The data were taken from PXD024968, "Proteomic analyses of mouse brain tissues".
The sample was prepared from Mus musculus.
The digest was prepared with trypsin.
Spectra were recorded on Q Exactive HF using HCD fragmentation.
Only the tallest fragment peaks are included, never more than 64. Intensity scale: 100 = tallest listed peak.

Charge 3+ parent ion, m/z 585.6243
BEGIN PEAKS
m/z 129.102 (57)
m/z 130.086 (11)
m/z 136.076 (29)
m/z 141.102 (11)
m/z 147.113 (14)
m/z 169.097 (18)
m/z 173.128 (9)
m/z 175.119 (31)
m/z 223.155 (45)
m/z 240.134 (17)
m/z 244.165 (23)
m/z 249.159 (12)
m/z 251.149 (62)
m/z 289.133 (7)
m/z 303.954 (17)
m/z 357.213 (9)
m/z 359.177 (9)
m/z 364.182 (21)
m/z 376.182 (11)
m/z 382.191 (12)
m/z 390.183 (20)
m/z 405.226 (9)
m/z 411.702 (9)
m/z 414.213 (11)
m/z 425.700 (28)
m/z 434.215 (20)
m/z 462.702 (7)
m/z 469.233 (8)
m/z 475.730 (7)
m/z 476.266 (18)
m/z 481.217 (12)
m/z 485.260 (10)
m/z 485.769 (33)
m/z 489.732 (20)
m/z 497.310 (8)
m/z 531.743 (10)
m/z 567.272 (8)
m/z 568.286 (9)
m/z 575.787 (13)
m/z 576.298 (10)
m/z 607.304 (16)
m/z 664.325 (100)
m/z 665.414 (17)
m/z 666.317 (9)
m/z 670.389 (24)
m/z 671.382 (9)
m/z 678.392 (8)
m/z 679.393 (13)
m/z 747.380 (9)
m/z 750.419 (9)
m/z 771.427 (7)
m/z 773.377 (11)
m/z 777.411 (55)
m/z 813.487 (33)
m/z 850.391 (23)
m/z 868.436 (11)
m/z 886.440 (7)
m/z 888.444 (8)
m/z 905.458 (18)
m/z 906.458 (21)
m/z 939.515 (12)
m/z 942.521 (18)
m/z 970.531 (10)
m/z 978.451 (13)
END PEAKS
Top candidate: LYHHNNAQLGMAVMR (near certain)
Chemical formula: C75H119N25O20S2
Intensity explained: 39%
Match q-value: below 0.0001
Order not shown by the fragments: L1-H3, H4-N6, V13-M14
Assigned peaks: 664.325 [y(6)] | 777.411 [y(7)] | 175.119 [y(1)] | 136.076 [Imm-Y] | 425.700 [b(7)^2+] | 850.391 [b(7)] | 906.458 [y(8) iso1] | 390.183 [b(6)^2+] | 489.732 [b(8)^2+] | 905.458 [y(8)] | 476.266 [y(4)] | 607.304 [y(5)] | 978.451 [b(8)] | 481.217 [b(8)-NH3^2+] | 249.159 [a(2)] | 414.213 [b(3)] | 405.226 [y(3)] | 888.444 [y(8)-NH3] | 289.133 [y(2)-NH3]